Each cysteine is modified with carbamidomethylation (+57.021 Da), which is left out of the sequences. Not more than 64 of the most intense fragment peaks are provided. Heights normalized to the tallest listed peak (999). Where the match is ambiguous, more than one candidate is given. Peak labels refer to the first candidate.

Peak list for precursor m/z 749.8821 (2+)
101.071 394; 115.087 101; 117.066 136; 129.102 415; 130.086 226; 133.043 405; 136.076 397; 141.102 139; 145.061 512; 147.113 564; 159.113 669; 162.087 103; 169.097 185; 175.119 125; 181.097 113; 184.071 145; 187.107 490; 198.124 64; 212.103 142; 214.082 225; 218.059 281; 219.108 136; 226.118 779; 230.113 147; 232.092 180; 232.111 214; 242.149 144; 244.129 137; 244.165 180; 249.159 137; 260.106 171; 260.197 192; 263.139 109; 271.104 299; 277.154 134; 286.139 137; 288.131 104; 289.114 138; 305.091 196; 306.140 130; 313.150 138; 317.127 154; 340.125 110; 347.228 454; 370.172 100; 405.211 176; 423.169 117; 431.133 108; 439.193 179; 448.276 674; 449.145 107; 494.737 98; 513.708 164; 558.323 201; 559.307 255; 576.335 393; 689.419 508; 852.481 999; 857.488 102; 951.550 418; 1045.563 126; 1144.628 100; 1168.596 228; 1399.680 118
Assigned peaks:
ion	m/z
y1 +K	147.113
y2 +L	260.197
y3 +S	347.228
y4 +T	448.276
y5 +Q	576.335
y6 +L	689.419
y7 +Y	852.481
y8 +V	951.550
y10 +GC	1168.596
y13 +SGS	1399.680
b2 +VS	187.107
b3 +G	244.129
y1-18	129.102
y1-17	130.086
y5-18	558.323
y5-17	559.307
b2-18	169.097
b3-18	226.118
b4-18	313.150
b5-18	370.172
a2	159.113
internal SG-28	117.066
internal SG	145.061
internal QT-18	212.103
internal SGS-18	214.082
internal GC	218.059
internal QT	230.113
internal SGS	232.092
internal CV-28	232.111
internal LQ	242.149
internal YL-28	249.159
internal CV	260.106
internal VY	263.139
internal YL	277.154
internal SGSG	289.114
internal SGC	305.091
internal GCV	317.127
internal YLQ	405.211
internal CVY	423.169
immonium Q	101.071
immonium C(cam)	133.043
immonium Y	136.076
Possible sequences:
* VSGSGCVYLQTSLK	very high
PTMs: only the fixed ones; Bond coverage: 12 of 13; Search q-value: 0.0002

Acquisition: The sample was obtained from Rattus norvegicus. Conditions of this sample: method: nanoLC-MS/MS, data-dependent acquisition, label-free. The digestion used trypsin.